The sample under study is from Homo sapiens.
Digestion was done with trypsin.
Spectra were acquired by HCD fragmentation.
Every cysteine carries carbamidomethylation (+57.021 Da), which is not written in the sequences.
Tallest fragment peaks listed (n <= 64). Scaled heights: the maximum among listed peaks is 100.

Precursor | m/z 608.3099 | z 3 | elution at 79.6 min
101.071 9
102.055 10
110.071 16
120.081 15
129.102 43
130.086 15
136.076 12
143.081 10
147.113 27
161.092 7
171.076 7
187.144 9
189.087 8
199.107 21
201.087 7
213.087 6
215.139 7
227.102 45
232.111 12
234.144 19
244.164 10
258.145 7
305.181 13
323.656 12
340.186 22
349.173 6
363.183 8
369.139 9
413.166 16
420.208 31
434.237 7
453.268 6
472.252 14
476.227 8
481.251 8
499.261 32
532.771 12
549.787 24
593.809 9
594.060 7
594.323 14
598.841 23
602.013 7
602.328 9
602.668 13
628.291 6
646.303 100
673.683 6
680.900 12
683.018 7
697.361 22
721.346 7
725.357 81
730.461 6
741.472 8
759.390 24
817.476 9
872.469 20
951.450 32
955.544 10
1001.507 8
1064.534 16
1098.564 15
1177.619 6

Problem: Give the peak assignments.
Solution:
147.113  y1 +K
234.144  y2 +S
349.173  y3 +D
420.208  y4 +A
646.303  y6 +PE
323.656  y6++
759.390  y7 +L
872.469  y8 +L
1001.507  y9 +E
1098.564  y10 +P
549.787  y10++
499.261  b5
725.357  b7 +PE
363.183  b7++
951.450  b9 +PE
476.227  b9++
1064.534  b10 +L
532.771  b10++
1177.619  b11 +L
129.102  y1-H2O
130.086  y1-NH3
628.291  y6-H2O
481.251  b5-H2O
697.361  a7
199.107  PE-CO internal
201.087  EA internal
227.102  PE internal
340.186  PEL internal
413.166  PEAD internal
453.268  PELL internal
102.055  imm E

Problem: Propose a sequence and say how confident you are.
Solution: SRPASPEPELLPEADSK (0.99)

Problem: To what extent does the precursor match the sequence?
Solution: Calculated m/z 608.3109 implies an error of -1.6 ppm.

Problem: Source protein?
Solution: Kinesin-like protein KIF1A (KIF1A, Q12756), residues 1528 to 1544.

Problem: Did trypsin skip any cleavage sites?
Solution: Count: 0.